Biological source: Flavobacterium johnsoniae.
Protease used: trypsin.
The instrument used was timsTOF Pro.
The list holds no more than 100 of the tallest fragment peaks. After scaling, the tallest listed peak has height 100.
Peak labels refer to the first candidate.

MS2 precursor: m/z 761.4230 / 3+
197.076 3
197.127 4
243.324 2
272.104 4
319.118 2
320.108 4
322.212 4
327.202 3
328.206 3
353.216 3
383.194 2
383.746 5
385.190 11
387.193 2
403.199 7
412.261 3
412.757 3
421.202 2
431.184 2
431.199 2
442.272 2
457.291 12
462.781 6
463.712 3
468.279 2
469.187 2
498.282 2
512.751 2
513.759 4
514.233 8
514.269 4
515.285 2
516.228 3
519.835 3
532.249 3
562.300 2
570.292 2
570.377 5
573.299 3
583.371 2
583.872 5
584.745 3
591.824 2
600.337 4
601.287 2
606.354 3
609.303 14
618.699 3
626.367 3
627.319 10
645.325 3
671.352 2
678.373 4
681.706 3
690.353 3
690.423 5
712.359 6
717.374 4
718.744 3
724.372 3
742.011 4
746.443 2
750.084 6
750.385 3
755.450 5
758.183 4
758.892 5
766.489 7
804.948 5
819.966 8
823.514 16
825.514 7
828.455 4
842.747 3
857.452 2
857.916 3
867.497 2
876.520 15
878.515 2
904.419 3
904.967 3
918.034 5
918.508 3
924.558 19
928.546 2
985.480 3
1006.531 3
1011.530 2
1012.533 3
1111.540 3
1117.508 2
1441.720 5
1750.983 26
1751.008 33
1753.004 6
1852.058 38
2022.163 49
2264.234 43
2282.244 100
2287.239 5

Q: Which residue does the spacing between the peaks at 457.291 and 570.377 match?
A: Between the peaks lies a gap of 113.086, matching leucine or isoleucine (L/I), for which the residue mass is 113.084.

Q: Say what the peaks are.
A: y4 at 457.291 | y5 at 570.377 | y7 at 766.489 | y7^2+ at 383.746 | y8 at 823.514 | y8^2+ at 412.261 | y9 at 924.558 | y9^2+ at 462.781 | y11^2+ at 583.371 | y13^2+ at 690.423 | y16 at 1751.008 | y17 at 1852.058 | y19 at 2022.163 | b4 at 431.199 | b5 at 532.249 | b6 at 645.325 | b10 at 1117.508 | b14^2+ at 758.892 | y14-NH3^2+ at 746.443 | y16-NH3^2+ at 867.497 | y17-NH3^2+ at 918.034 | b5-H2O at 514.233 | b6-H2O at 627.319 | b13-H2O at 1441.720 | b17-NH3^2+ at 904.967 | b19-NH3^2+ at 1011.530 | a4 at 403.199 | p at 2282.244

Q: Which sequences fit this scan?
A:
  EMGLTIEEVDKLTGPVIGRPK [confident]